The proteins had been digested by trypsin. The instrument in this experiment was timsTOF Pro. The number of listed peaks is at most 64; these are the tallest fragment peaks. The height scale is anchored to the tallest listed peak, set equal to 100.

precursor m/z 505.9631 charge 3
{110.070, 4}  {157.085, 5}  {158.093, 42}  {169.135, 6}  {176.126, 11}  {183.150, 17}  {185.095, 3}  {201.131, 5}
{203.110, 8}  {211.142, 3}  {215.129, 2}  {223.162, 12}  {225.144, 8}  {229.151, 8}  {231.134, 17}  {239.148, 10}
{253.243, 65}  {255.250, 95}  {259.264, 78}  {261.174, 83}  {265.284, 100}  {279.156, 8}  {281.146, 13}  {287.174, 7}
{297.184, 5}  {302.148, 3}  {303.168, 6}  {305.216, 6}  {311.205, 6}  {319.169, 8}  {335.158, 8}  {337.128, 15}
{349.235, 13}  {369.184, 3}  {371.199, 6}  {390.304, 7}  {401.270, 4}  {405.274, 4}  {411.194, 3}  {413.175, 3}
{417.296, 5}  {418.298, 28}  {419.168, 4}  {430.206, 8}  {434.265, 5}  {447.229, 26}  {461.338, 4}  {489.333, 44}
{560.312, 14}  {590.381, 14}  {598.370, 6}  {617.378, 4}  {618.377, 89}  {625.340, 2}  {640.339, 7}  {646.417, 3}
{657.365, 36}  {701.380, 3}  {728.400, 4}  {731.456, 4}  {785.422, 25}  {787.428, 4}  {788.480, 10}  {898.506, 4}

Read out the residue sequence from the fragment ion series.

Neutral precursor mass: 1514.867 Da, from m/z 505.9631 at charge 3+.

y ladder, starting at 19.018 for water plus a proton, read from the C-terminus:
y(n) 319.169: +300.151 = an unread stretch
y(n) 447.229: +128.060 = Q
y(n) 560.312: +113.083 = L/I
y(n) 657.365: +97.053 = P
y(n) 728.400: +71.035 = A
y(n) 785.422: +57.022 = G
y(n) 898.506: +113.084 = L/I
Whole peptide (MH+) minus the last y ion: 617.37 = an unread stretch

With a proton (1.007) as the starting point, the b ladder from the N-terminus reads:
b1 418.298: +417.291 = L/I with the terminal +304.21
b2 489.333: +71.035 = A
b3 618.377: +129.044 = E
b4 731.456: +113.079 = L/I
b5 788.480: +57.024 = G

These singly charged ions give only part of the sequence: [TMTpro]-LAELGAPLQ{300.151}. L = Leu or Ile.

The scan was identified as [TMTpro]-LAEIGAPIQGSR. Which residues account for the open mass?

GSR accounts for the 300.151 gap (calc. 300.155).
Whole peptide: calculated 1514.874 Da, measured 1514.867.

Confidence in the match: confident
Peak labels: y1-NH3 at 158.093, y3-NH3 at 302.148, y3 at 319.169, a1 at 390.304, b1 at 418.298, y4-NH3 at 430.206, y4 at 447.229, a2 at 461.338, b2 at 489.333, y5 at 560.312, a3 at 590.381, b3 at 618.377, y6-NH3 at 640.339, y6 at 657.365, y7 at 728.400, b4 at 731.456, y8 at 785.422, b5 at 788.480, y9 at 898.506